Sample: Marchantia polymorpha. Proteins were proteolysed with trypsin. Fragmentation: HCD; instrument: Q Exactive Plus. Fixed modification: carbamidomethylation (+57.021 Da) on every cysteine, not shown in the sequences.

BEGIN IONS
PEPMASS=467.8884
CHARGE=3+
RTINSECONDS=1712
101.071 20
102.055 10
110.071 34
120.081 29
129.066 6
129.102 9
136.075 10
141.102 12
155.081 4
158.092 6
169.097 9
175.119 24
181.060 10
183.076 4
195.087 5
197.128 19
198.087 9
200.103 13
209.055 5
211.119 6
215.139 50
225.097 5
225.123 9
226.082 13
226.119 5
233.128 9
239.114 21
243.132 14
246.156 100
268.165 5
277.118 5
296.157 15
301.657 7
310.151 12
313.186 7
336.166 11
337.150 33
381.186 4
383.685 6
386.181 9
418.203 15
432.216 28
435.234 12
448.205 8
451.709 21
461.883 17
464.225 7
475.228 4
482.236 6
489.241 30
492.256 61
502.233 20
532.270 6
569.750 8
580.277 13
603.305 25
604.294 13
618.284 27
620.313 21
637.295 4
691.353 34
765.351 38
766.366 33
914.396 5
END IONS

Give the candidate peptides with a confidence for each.
1. QNGVTHFEAGDAR (0.99)

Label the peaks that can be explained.
a1 = 101.07, imm. E = 102.06, imm. H = 110.07, imm. F = 120.08, int. AG = 129.07, y1-17 = 158.09, y1 = 175.12, int. TH-28 = 211.12, b2-18 = 225.10, b2-17 = 226.08, int. TH = 239.11, y2 = 246.16, int. FE = 277.12, b6-18(2+) = 310.15, b4-18 = 381.19, b7-18(2+) = 383.69, int. THF = 386.18, y4 = 418.20, b8-18(2+) = 448.21, y8(2+) = 451.71, p-18(3+) = 461.88, b5-18 = 482.24, y5 = 489.24, y9(2+) = 502.23, b11-18(2+) = 569.75, y11(2+) = 580.28, y6 = 618.28, y7 = 765.35, b7-18 = 766.37
Probable second peptide in the scan: ELAQGPYR (2+, m/z 467.24): b2 = 243.13, y3 = 435.23, y4 = 492.26, y5 = 620.31, y6 = 691.35